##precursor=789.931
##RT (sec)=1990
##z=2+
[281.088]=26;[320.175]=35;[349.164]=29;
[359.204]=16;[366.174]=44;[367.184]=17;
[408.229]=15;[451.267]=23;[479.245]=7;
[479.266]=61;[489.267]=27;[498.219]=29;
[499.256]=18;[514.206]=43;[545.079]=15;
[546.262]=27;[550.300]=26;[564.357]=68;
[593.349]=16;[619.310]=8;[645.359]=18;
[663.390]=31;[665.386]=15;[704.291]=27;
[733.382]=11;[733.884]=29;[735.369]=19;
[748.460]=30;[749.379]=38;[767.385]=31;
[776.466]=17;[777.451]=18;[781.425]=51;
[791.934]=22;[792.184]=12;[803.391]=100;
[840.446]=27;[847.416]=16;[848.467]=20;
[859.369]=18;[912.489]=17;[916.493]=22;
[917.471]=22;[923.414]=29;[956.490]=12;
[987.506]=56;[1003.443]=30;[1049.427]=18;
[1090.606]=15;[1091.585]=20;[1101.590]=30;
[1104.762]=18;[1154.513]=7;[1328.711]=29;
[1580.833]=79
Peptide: IHDLIALANEPSSAK, 0.99
Calculated monoisotopic mass: 1577.8413 Da
Share of listed intensity explained: 32%
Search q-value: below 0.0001
Residues whose order the peaks leave open: A8-E10, P11-K15
What each peak is:
- 366.174: b(3)
- 451.267: a(4)
- 479.266: b(4)
- 489.267: y(5)
- 645.359: b(6)-H2O
- 663.390: b(6)
- 733.382: y(14)^2+
- 776.466: b(7)
- 781.425: parent-NH3^2+
- 803.391: y(8)
- 987.506: y(10)
- 1090.606: b(10)
- 1328.711: y(13)

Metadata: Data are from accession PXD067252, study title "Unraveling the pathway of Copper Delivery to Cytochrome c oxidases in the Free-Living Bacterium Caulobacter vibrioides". organism=Caulobacter vibrioides NA1000. Experimental condition: strain: NA1000; material: whole cells. Cleavage enzyme: trypsin. The instrument in this experiment was timsTOF Pro.